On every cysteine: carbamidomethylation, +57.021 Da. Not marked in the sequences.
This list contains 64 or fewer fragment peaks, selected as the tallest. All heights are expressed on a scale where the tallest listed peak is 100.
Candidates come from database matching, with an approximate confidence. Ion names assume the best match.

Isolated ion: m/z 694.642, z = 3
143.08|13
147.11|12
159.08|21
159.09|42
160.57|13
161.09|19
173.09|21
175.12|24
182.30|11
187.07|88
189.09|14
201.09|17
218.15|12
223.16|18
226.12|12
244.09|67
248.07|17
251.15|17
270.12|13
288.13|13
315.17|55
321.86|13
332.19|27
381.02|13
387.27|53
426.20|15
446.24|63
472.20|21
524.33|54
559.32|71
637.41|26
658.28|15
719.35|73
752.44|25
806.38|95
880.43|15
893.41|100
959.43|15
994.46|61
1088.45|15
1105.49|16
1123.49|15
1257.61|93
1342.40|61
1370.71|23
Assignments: 147.11 (y1 +K); 218.15 (y2 +A); 332.19 (y3 +N); 446.24 (y4 +N); 559.32 (y5 +L); 719.35 (y6 +C); 806.38 (y7 +S); 893.41 (y8 +S); 994.46 (y9 +T); 1123.49 (y10 +E); 187.07 (b2 +GE); 244.09 (b3 +G); 472.20 (b5 +VE); 658.28 (b6 +W); 959.43 (b9 +TAE); 1088.45 (b10 +E); 315.17 (y3-NH3); 1105.49 (y10-H2O); 159.08 (a2); 161.09 (int. TS-CO); 173.09 (int. TA); 189.09 (int. TS); 201.09 (int. AE); 248.07 (int. SC); 270.12 (int. WT-H2O); 288.13 (int. WT); 159.09 (Imm-W)
First choice: GEGVEWTAEETSSCLNNAK (prob. 0.99)
Modified residues: only the fixed ones | Formula: C85H132N24O35S | Backbone bonds with an ion: 14 of 18 | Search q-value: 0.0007 | Protein match: 4-aminobutyrate aminotransferase (BJF96_g9582, A0A2J8CPC2) | Residues: 148-166 | Neutral mass: 2080.904 Da | Order not fixed by the main ion series: G1-E2, V4-E5, T7-E9

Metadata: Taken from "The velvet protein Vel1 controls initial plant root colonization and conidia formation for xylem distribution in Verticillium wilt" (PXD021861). The analysed material came from Verticillium dahliae JR2. The sample: strain: JR2; material: mycelium; medium: potato dextrose medium; time: 72 h growth; extract: GFP-Trap affinity pull-down. For digestion, trypsin was used. Data were collected on Q Exactive HF. The software merged each recognised isotope cluster into one peak at charge 1.